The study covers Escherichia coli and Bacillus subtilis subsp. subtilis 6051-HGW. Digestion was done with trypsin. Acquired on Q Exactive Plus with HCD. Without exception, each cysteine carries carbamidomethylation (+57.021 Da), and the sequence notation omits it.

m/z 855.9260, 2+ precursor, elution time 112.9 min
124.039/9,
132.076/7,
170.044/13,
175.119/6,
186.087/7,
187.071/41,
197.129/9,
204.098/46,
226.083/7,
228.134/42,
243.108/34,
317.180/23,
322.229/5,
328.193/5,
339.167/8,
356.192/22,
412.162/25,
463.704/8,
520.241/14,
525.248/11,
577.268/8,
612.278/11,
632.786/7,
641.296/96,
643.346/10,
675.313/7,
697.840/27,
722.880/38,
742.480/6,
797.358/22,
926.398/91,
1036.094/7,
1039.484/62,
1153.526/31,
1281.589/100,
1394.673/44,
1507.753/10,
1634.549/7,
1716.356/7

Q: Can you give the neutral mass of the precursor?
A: In daltons, 1709.837, from (m/z − 1.00728) × 2.

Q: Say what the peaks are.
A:
mz,ion
204.098,y2 +NA
317.180,y3 +I
412.162,b3 +[-17.0265]-QYH
525.248,b4 +L
612.278,b5 +S
797.358,b7 +AN
926.398,b8 +E
463.704,b8++
1039.484,b9 +I
520.241,b9++
1153.526,b10 +N
577.268,b10++
1281.589,b11 +Q
641.296,b11++
1394.673,b12 +I
697.840,b12++
1507.753,b13 +I
186.087,y2-H2O
187.071,y2-NH3
632.786,b11-NH3++
228.134,internal IN
243.108,internal NQ
356.192,internal INQ

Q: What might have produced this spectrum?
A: [-17.0265]-QYHLSANEINQIINA, probability 99%

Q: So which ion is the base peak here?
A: The m/z 1281.589 peak is b11, meaning the first 11 residues (QYHLSANEINQ), charge 1+.

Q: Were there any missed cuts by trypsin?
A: The peptide contains none.

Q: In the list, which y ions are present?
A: y2 and y3.